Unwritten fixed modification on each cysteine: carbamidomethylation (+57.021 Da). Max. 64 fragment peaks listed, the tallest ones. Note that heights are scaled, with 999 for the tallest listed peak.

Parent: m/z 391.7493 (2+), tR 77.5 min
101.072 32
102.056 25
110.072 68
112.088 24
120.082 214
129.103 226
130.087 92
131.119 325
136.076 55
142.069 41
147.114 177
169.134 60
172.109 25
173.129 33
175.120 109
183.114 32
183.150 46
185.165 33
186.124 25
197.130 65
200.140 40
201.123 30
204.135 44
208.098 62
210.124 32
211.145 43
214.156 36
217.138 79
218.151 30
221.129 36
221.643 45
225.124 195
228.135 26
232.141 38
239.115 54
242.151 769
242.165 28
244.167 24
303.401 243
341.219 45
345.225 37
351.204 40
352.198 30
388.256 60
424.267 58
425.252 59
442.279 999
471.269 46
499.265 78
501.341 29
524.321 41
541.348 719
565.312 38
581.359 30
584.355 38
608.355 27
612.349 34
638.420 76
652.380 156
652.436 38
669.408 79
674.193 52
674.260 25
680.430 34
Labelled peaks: 101.072 -> imm. Q, 112.088 -> imm. R-NH3, 169.134 -> int VP-CO, 175.120 -> y(1), 183.150 -> int PL-CO, 197.130 -> int VP, 200.140 -> int QV-CO, 211.145 -> int PL, 214.156 -> a(2), 221.643 -> y(4)++, 225.124 -> b(2)-NH3, 228.135 -> int QV, 232.141 -> y(2), 242.151 -> b(2), 341.219 -> b(3), 345.225 -> y(3), 424.267 -> y(4)-H2O, 425.252 -> y(4)-NH3, 442.279 -> y(4), 524.321 -> y(5)-NH3, 541.348 -> y(5), 652.380 -> y(6)-NH3, 669.408 -> y(6)
Peptide matches:
1) LQVPLGR (confidence 0.99)
Modified residues: none
Formula: C35H63N11O9
Precursor error: +3.9 ppm
Backbone bonds with an ion: 6 of 6
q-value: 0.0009
Source protein: Medium-chain acyl-CoA ligase ACSF2, mitochondrial (Acsf2, Q9VMR6)
Stretches of unproven order: none

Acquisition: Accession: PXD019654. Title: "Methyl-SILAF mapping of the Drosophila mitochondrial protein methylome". Sample: Drosophila melanogaster. Digestion enzyme: trypsin. Fragmentation: HCD.